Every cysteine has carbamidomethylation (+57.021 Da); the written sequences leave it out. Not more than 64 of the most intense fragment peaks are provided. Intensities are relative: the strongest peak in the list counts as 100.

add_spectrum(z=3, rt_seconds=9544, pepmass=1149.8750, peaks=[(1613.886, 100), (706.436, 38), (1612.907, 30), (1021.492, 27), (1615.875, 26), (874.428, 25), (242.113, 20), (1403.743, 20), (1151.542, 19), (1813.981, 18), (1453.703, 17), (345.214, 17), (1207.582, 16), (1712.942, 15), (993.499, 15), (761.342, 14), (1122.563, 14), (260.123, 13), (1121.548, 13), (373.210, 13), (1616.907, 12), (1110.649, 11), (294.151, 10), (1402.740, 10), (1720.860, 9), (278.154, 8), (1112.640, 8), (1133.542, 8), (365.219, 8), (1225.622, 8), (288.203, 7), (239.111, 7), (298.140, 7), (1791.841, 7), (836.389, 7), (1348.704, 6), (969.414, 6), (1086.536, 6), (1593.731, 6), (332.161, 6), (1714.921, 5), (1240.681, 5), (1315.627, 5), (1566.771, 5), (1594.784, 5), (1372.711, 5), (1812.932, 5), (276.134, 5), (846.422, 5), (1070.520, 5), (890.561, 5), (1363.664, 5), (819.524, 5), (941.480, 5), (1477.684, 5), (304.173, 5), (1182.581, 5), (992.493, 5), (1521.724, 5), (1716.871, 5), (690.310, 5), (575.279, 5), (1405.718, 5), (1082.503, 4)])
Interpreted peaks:
* 278.15 = y2+ +MK
* 941.48 = y8+
* 1070.52 = y9+ +E
* 1207.58 = y10+ +H
* 1363.66 = y12+ +GV
* 1521.72 = y14+ +SA
* 304.17 = b2+ +FR
* 690.31 = b5+ +CPE
* 761.34 = b6+ +A
* 874.43 = b7+ +L
* 1021.49 = b8+ +F
* 575.28 = b9++ +Q
* 1315.63 = b11-H2O+
* 993.50 = a8+
ID: FRCPEALFQPSFLGM[+15.9949]ESAGVHETTFNSIMK
Certainty: 90%
Chemical formula: C153H231N39O46S3; Monoisotopic mass: 3446.6098 Da; Precursor error: -1.9 ppm; Matched intensity: 19%; Cleavages seen: 12 of 29; Taxon: Schistosoma mansoni; Neutral mass: 3446.603 Da; Order not fixed by the main ion series: F1-R2, C3-E5, P10-E16, S17-A18, G19-V20, T23-I28, M29-K30

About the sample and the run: The sample comes from Schistosoma mansoni. Conditions of this sample: material: male posterior third (back end); time: adult, 45 days after mouse infection; sex: male. The protease used was trypsin.